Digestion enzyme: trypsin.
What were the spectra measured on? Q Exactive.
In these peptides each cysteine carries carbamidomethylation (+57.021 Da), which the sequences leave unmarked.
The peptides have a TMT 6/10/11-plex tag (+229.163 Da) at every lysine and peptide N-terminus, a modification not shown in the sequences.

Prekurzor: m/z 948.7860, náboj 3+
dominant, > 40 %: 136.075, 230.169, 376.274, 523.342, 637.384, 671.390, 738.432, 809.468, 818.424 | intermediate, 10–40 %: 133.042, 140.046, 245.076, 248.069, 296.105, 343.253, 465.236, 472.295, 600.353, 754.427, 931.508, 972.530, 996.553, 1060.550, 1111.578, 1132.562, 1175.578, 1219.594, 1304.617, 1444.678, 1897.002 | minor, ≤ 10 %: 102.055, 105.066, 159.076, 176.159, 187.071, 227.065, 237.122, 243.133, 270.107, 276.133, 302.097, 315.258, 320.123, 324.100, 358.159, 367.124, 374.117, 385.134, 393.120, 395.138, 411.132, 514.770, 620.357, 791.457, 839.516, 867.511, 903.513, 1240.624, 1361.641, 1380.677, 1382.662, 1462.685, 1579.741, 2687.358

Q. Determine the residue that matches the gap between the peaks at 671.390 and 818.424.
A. The residue matching the gap of 147.034 is methionine (M) with oxidation, residue mass 147.035.

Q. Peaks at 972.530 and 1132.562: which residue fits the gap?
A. With a residue mass of 160.031, cysteine (C) with carbamidomethylation matches the gap of 160.032.

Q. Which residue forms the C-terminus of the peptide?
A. Residue: lysine (K).

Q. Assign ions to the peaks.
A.
mz,ion
102.06,E immonium
133.04,C(cam) immonium
136.08,Y immonium
159.08,int(GT)
187.07,int(EG)
227.07,int(ED-H2O)
230.17,intact tag
243.13,int(IE)
245.08,int(ED)
248.07,int(SC)
296.11,int(CY-CO)
302.10,int(DEG)
315.26,a1+
324.10,int(CY)
343.25,b1+
358.16,int(IED)
374.12,int(EDE)
376.27,y1+
393.12,int(YSC-H2O)
395.14,int(CYA)
411.13,int(YSC)
472.30,b2+
523.34,y2+
600.35,b3+
620.36,y3-NH3+
637.38,y3+
671.39,b4+
738.43,y4+
754.43,b5-CH4SO+
791.46,y5-H2O+
809.47,y5+
818.42,b5+
867.51,b6-CH4SO+
903.51,a6+
931.51,b6+
972.53,y6+
996.55,b7-CH4SO+
1060.55,b7+
1111.58,b8-CH4SO+
1132.56,y7+
1175.58,b8+
1219.59,y8+
1240.62,b9-CH4SO+
1304.62,b9+
1361.64,b10+
1382.66,y9+
1444.68,b11-H2O+
1462.69,b11+

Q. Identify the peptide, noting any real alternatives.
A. IEQAM[Oxidation]IEDEGTYSCYATNFK (near certain)